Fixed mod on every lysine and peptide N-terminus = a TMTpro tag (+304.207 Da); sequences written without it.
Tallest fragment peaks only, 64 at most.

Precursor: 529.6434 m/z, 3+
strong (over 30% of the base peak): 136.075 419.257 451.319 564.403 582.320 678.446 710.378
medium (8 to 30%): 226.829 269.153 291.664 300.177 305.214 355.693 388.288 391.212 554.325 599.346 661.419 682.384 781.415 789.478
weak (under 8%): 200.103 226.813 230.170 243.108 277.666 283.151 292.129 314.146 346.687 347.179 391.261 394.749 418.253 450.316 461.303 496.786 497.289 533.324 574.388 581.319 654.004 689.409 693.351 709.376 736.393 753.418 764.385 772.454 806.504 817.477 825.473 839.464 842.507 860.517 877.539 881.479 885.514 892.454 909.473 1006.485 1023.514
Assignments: 419.257 -> b1; 451.319 -> y1; 710.378 -> b3; 582.320 -> b2; 136.075 -> Y immonium; 678.446 -> y3; 564.403 -> y2; 781.415 -> b4; 554.325 -> a2; 305.214 -> intact tag; 789.478 -> y4-NH3; 661.419 -> y3-NH3; 682.384 -> a3; 200.103 -> int(QA); 292.129 -> int(YQ); 909.473 -> b5; 753.418 -> a4; 243.108 -> int(QN); 806.504 -> y4; 764.385 -> b4-NH3; 391.261 -> a1; 860.517 -> y5-NH3; 877.539 -> y5; 1023.514 -> b6; 693.351 -> b3-NH3; 314.146 -> int(AQN); 881.479 -> a5; 1006.485 -> b6-NH3; 892.454 -> b5-NH3
Interpretation: NYQAQNLK (prob. 99%)
Theoretical neutral mass: 1585.9073 Da | Precursor error: +0.7 ppm | Matched intensity: 74% | Bonds covered: 7 of 7 | Source protein: FHA domain-containing protein (Bd0474, Q6MQJ2) | Location: 577-584 | Organism: Bdellovibrio bacteriovorus | Order taken from the database: none

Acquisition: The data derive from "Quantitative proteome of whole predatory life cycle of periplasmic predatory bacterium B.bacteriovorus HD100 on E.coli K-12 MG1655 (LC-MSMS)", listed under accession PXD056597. Sample from Bdellovibrio bacteriovorus HD100. Recorded for this sample: strain: HD100 and K-12 MG1655; material: cell pellet; genotype: wild type; medium: Ca/HEPES buffer. The digest was prepared with trypsin. Analysis was carried out on Orbitrap Fusion Lumos.